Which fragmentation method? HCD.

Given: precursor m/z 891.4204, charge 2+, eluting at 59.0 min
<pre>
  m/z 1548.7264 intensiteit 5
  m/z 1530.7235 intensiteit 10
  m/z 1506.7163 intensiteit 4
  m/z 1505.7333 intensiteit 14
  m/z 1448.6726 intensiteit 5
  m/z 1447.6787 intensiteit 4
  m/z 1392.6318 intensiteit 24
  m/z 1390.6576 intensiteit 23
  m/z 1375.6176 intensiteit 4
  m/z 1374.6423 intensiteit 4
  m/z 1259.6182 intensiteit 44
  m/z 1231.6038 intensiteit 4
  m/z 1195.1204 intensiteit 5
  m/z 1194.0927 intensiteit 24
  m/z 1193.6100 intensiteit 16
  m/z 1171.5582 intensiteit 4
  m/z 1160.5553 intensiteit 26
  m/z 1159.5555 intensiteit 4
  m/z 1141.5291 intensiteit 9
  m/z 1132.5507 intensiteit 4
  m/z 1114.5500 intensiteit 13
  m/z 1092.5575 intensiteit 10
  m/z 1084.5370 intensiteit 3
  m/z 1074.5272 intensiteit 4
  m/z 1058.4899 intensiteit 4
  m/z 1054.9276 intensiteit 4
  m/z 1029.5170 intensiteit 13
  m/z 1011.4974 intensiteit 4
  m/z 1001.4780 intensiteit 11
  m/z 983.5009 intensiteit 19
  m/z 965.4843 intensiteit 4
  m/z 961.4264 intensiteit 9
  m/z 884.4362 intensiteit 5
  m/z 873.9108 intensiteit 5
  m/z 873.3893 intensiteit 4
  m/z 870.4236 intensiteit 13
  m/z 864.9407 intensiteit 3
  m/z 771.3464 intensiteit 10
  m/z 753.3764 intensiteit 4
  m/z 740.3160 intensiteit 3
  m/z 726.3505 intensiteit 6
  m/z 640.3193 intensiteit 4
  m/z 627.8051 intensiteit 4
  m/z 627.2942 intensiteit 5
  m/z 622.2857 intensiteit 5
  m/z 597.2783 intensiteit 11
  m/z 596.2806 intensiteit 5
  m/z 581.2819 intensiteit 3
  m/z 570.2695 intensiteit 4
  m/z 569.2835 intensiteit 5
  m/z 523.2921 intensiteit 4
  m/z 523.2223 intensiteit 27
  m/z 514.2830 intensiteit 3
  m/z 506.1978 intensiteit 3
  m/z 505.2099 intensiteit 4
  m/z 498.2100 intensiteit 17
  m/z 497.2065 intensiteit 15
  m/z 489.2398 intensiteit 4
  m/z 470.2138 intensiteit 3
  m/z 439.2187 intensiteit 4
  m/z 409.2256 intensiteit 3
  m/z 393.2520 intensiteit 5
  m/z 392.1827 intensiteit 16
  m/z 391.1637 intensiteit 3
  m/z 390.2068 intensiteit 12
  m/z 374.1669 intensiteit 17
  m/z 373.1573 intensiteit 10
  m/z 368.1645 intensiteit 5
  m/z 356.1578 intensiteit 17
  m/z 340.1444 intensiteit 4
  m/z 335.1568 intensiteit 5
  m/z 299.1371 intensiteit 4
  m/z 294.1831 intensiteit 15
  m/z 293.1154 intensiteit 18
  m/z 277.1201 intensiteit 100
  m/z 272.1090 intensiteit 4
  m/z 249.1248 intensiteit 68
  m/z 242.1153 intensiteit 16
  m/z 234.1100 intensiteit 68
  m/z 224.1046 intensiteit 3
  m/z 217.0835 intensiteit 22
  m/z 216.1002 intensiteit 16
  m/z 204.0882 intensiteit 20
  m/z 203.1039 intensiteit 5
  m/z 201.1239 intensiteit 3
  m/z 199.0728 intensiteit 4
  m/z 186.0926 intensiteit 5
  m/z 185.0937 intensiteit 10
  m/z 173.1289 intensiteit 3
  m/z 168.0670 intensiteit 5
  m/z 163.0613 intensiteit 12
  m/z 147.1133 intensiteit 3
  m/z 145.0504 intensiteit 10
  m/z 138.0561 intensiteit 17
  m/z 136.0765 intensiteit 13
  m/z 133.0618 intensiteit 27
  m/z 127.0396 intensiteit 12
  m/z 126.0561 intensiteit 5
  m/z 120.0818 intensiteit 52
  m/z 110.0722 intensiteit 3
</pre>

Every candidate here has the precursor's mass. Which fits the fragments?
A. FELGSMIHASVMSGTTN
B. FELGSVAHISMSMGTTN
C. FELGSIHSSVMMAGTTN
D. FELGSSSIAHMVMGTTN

D = FELGSSSIAHMVMGTTN.

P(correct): 99%
Peaks accounted for:
ion	m/z
b2	277.1201
a2	249.1248
y2	234.1100
imm F	120.0818
b12	1259.6182
y1	133.0618
y5	523.2223
b11	1160.5553
y14	1392.6318
b13	1390.6576
y2-NH3	217.0835
y4-H2O	374.1669
y2-H2O	216.1002
y4	392.1827
y15	1505.7333
b10	1029.5170
b3	390.2068
internal TT-H2O	185.0937
b15-H2O	1530.7235
y9	961.4264
b15	1548.7264
y6	622.2857
b14 M+1	1448.6726
internal TT	203.1039
y3	335.1568
y14-H2O	1374.6423
y15++	753.3764
y10	1074.5272
y14-NH3	1375.6176
b14	1447.6787
y5-H2O	505.2099
b10-H2O	1011.4974
internal AHM	340.1444
internal AHMV	439.2187
a11	1132.5507
internal SI-CO	173.1289
internal SI	201.1239
y5-NH3	506.1978
imm H	110.0722
y11++	581.2819
internal SIAH	409.2256